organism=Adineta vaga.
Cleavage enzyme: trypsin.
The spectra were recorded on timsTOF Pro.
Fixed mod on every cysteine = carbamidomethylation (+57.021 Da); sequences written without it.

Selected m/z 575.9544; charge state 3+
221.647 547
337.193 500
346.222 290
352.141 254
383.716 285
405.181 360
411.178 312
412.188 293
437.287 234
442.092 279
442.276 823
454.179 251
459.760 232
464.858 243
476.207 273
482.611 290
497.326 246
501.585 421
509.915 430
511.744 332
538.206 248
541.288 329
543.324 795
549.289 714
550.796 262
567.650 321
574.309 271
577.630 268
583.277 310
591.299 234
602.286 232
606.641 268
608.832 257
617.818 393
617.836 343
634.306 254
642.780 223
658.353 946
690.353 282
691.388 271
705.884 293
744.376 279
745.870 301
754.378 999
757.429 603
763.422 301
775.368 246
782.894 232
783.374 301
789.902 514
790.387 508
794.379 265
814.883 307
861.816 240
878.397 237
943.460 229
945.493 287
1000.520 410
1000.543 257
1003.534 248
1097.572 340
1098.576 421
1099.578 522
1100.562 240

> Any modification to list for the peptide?
No modification to report.

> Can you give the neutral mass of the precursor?
Mass (neutral) 1724.841 Da, computed as (m/z − 1.00728) × 3.

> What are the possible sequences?
FASWHPGWVDTPAVR
Confidence: firm

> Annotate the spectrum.
754.378,y13++
658.353,y6
442.276,y4
543.324,y5
549.289,y10++
757.429,y7
1099.578,y10 2nd isotope
789.902,y14++
1098.576,y10 isotope
1000.520,y9
617.818,y11++
1097.572,y10
411.178,SWH internal
745.870,y13-NH3++